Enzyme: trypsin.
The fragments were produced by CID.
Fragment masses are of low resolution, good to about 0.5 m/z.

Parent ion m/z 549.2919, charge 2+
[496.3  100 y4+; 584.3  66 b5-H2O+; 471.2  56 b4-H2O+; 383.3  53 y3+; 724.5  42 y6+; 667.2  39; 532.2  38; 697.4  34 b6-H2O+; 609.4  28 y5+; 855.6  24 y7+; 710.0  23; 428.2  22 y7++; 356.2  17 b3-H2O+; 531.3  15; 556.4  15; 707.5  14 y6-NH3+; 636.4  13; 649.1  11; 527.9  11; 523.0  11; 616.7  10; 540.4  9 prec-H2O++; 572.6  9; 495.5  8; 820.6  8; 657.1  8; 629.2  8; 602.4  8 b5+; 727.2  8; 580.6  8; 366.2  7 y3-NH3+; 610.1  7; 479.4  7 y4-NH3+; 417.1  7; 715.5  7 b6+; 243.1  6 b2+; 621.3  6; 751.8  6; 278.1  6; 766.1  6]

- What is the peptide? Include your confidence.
  ELMDIINNK[Label:13C(6)15N(2)] (prob. 99%)

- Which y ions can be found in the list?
  y3, y4, y5, y6 and y7.

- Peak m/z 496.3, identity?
  For m/z 496.3, the assignment is y4+: the last 4 residues (INNK), charge 1+.